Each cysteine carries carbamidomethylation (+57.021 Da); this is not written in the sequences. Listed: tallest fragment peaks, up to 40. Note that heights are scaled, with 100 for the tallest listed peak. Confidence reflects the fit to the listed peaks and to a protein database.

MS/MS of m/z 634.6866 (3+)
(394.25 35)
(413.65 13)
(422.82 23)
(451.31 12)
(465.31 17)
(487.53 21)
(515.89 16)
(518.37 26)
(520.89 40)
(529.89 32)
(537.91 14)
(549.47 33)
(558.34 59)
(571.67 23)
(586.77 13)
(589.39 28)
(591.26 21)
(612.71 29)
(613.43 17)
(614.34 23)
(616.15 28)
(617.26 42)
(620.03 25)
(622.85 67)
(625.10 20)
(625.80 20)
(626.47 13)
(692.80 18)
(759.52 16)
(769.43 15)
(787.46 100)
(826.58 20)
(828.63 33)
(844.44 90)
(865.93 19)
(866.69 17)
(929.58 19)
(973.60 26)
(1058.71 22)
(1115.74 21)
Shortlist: {"LRLIAGGFTEGPTAVNSAK": 0.90}
PTMs: none; Elemental formula: C84H140N24O26; Precursor error: +0.5 ppm; Share of listed intensity explained: 57%; Bonds covered: 6 of 18; Measured neutral mass: 1901.038 Da
Marked peaks: y8 2+ (394.25), y9 2+ (422.82), b9 2+ (465.31), y10 2+ (487.53), y5 (518.37), b10-H2O 2+ (520.89), b10 2+ (529.89), y11 2+ (537.91), b5-H2O or b11-H2O 2+ (549.47), b11 2+ (558.34), y6 (589.39), y8 (787.46), b8 (828.63), y9 (844.44), b9 (929.58), y10 (973.60), b10 (1058.71), b11 (1115.74)

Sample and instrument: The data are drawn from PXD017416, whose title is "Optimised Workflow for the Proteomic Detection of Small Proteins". This sample is of Bacillus subtilis subsp. subtilis str. 168 origin. Conditions of this sample: strain: 168 trp+; material: cells; extract: Lys-C digest; method: LTQ Orbitrap Elite, CID. Fragment ions were generated by CID. Fragment m/z values are accurate only to about 0.5.